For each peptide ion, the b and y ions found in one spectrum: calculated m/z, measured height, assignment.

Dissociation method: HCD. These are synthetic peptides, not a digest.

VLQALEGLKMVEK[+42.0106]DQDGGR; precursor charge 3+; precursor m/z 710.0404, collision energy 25
213.160	24	b2
289.162	9	y3
341.218	24	b3
404.189	5	y4
409.194	9	y7^2+
412.255	15	b4
473.715	4	y8^2+
476.795	2	b9^2+
523.249	2	y9^2+
525.340	9	b5
532.247	9	y5
542.315	4	b10^2+
588.769	1	y10^2+
647.274	19	y6
652.817	11	y11^2+
654.382	6	b6
709.359	7	y12^2+
711.404	2	b7
737.870	53	y13^2+
741.423	1	b13^2+
802.391	67	y14^2+
817.380	14	y7
824.488	3	b8
858.933	61	y15^2+
894.451	100	y16^2+
946.422	16	y8
958.481	83	y17^2+
1015.023	9	y18^2+
1045.491	8	y9
1083.623	6	b10
1176.531	5	y10
1182.692	5	b11
1304.626	1	y11

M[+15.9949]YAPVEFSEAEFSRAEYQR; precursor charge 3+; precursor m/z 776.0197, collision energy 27
175.119	1	y1
311.106	19	b2
382.143	23	b3
628.805	1	y10^2+
736.842	3	y12^2+
810.376	6	y13^2+
874.897	7	y14^2+
924.432	3	y15^2+
972.958	100	y16^2+
1008.477	23	y17^2+
1090.008	3	y18^2+

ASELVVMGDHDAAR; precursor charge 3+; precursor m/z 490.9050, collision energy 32
159.076	24	b2
175.119	9	y1
246.156	2	y2
285.143	11	y5^2+
288.119	17	b3
317.193	17	y3
342.657	5	y6^2+
371.167	32	y7^2+
401.203	7	b4
432.220	13	y4
436.688	100	y8^2+
486.222	91	y9^2+
500.271	2	b5
535.756	43	y10^2+
569.279	35	y5
592.298	20	y11^2+
656.819	6	y12^2+
684.306	9	y6
700.335	4	y13^2+
741.327	67	y7
872.368	70	y8
971.436	37	y9
1070.505	7	y10

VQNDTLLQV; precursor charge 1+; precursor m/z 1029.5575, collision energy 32
228.134	100	b2
246.145	22	y2
342.177	20	b3
359.229	12	y3
457.204	47	b4
472.313	2	y4
558.252	47	b5
671.336	56	b6
784.420	24	b7
912.479	7	b8

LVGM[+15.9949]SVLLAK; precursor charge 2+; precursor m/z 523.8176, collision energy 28
147.113	6	y1
213.160	58	b2
218.150	10	y2
270.181	7	b3
331.234	8	y3
389.231	3	y7^2+
417.217	3	b4
417.741	7	y8^2+
444.318	7	y4
467.276	21	y9^2+
504.249	2	b5
543.386	3	y5
630.419	13	y6
716.401	2	b7
777.454	4	y7
834.475	100	y8
933.544	9	y9

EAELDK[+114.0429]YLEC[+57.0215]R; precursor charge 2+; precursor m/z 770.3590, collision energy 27
175.119	14	y1
201.087	22	b2
330.130	42	b3
335.150	54	y2
443.214	5	b4
464.192	76	y3
491.742	12	y6^2+
549.256	10	y7^2+
558.241	7	b5
577.276	63	y4
605.798	37	y8^2+
670.319	31	y9^2+
705.838	13	y10^2+
740.340	94	y5
800.378	12	b6
963.442	5	b7
982.477	57	y6
1076.526	12	b8
1097.504	100	y7
1205.568	8	b9
1210.589	41	y8
1339.631	15	y9

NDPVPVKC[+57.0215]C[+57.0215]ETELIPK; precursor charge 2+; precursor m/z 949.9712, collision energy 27
147.113	4	y1
230.077	5	b2
244.166	100	y2
327.130	23	b3
357.250	6	y3
426.198	21	b4
470.334	4	y4
622.320	5	b6
639.315	7	y10^2+
650.787	5	b11^2+
715.308	19	b12^2+
737.376	64	y12^2+
771.850	12	b13^2+
828.392	3	b14^2+
835.436	80	y14^2+
910.445	2	b8
989.497	4	y8
1149.528	8	y9
1199.518	2	b10
1277.623	5	y10
1429.609	7	b12
1473.744	30	y12
1542.693	9	b13
1572.812	2	y13
1655.777	31	b14

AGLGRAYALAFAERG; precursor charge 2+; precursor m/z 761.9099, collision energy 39
129.066	7	b2
232.140	68	y2
242.150	19	b3
299.171	13	b4
361.183	14	y3
380.709	8	b8^2+
432.220	30	y4
437.251	17	b9^2+
455.272	49	b5
472.769	11	b10^2+
526.310	10	b6
546.303	5	b11^2+
579.289	27	y5
612.828	5	y11^2+
641.339	13	y12^2+
650.326	54	y6
689.373	18	b7
697.881	4	y13^2+
724.394	19	b14^2+
726.391	6	y14^2+
760.410	57	b8
763.410	57	y7
834.447	76	y8
873.494	52	b9
944.531	100	b10
997.510	72	y9
1068.547	99	y10
1091.600	30	b11
1162.637	18	b12
1291.679	18	b13

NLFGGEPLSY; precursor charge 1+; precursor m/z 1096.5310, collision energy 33
182.081	6	y1
228.134	34	b2
269.113	38	y2
375.203	40	b3
382.197	11	y3
432.224	4	b4
479.250	100	y4
489.246	6	b5
608.293	1	y5
618.288	11	b6
715.341	2	b7
828.425	2	b8
869.404	1	y8

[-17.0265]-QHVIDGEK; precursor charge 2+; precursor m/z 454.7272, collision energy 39
147.113	16	y1
249.098	100	b2
276.155	3	y2
333.177	20	y3
348.167	27	b3
448.204	14	y4
461.251	2	b4
561.288	8	y5
576.278	2	b5
660.356	5	y6

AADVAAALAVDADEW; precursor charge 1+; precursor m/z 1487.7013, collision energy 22
428.214	5	b5
499.251	11	b6
570.288	31	b7
635.231	2	y5
683.372	68	b8
734.299	5	y6
754.409	100	b9
805.336	11	y7
853.478	76	b10
918.420	16	y8
968.505	26	b11
989.457	11	y9
1039.542	24	b12
1060.495	7	y10
1131.532	4	y11
1154.569	18	b13
1283.611	31	b14

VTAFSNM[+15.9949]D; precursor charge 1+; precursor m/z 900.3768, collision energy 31
201.123	11	b2
272.160	15	b3
281.080	100	y2
395.123	60	y3
419.229	9	b4
482.155	50	y4
629.224	27	y5
801.308	9	y7